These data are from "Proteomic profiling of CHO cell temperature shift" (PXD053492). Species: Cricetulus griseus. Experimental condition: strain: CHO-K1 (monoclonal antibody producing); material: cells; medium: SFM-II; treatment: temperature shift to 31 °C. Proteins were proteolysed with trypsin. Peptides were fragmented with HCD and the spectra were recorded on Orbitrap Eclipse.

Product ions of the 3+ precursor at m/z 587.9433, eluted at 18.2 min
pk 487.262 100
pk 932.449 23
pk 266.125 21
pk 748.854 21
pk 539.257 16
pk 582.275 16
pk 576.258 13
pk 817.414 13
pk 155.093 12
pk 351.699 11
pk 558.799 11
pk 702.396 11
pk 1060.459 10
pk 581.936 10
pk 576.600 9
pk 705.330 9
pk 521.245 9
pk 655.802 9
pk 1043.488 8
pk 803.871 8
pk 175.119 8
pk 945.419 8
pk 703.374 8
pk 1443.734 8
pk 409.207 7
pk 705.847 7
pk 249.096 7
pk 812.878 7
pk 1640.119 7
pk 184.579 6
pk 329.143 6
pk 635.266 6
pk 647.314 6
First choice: HQSVSYQDDSKPSQR
Estimated probability: 0.99
Modified residues: none; Theoretical neutral mass: 1760.8078 Da; Bond coverage: 10 of 14; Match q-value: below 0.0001; Precursor neutral mass: 1760.808 Da; Order taken from the database: Y6-Q7, S10-K11, P12-Q14
Identified fragments: y1 (175.119); b2-17 (249.096); b2 (266.125); y6^2 (351.699); y7^2 (409.207); y4 (487.262); b5-18 (521.245); b5 (539.257); parent-18^3 (581.936); parent-17^3 (582.275); y11^2 (655.802); y6 (702.396); y12^2 (705.330); y13^2 (748.854); y14-18^2 (803.871); y14^2 (812.878); y7 (817.414); y8 (932.449); b8 (945.419); y9-17 (1043.488)